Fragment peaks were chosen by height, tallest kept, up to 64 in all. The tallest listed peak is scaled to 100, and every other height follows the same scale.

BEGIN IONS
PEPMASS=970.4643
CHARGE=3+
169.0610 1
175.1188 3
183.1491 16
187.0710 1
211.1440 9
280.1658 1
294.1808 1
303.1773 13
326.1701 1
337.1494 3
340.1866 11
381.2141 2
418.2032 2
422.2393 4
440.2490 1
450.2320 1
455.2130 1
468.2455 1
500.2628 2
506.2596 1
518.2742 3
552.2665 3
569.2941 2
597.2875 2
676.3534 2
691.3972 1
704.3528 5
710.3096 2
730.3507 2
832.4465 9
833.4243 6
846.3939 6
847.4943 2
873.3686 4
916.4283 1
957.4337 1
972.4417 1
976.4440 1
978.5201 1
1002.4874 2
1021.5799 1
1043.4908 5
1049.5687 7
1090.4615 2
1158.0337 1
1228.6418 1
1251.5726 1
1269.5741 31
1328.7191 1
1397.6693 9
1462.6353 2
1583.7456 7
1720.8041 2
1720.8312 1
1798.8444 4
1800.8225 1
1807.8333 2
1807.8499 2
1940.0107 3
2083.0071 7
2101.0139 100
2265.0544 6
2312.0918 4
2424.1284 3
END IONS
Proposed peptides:
* EGAPIEPDPPVSHWKPEAVYYEDGAR | 0.99
Modified residues: none | Chemical formula: C132H189N33O42 | Mass error: +1.5 ppm | Matched intensity: 75% | Bond coverage: 16 of 25 | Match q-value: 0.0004 | Protein: Serine/threonine-protein phosphatase PGAM5, mitochondrial (Pgam5, A0A061I4I9)
Explained peaks: 175.1188: y1 +R | 303.1773: y3 +GA | 418.2032: y4 +D | 710.3096: y6 +YE | 873.3686: y7 +Y | 972.4417: y8 +V | 1269.5741: y11 +PEA | 1397.6693: y12 +K | 1583.7456: y13 +W | 1720.8041: y14 +H | 1807.8333: y15 +S | 1002.4874: y17^2 +PV | 2101.0139: y18 +P | 187.0710: b2 +EG | 468.2455: b5 +API | 597.2875: b6 +E | 1251.5726: y11-H2O | 2083.0071: y18-H2O | 2424.1284: y21-H2O | 169.0610: b2-H2O | 337.1494: b4-H2O | 450.2320: b5-H2O | 1720.8312: b16-NH3 | 440.2490: a5 | 569.2941: a6 | 183.1491: internal PI-CO | 211.1440: internal PI | 294.1808: internal PPV | 340.1866: internal PIE | 381.2141: internal PPVS | 455.2130: internal IEPD | 506.2596: internal PDPPV | 518.2742: internal PPVSH | 552.2665: internal PIEPD | 704.3528: internal PPVSHW

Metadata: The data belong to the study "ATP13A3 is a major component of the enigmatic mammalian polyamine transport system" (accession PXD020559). Sample: Cricetulus griseus. Sample details: strain: CHO cells; material: cells; extract: membrane fraction. Proteins were proteolysed with trypsin. For these measurements the instrument was Q Exactive HF. Where isotope peaks gave a fragment's charge, it was converted to its singly charged m/z.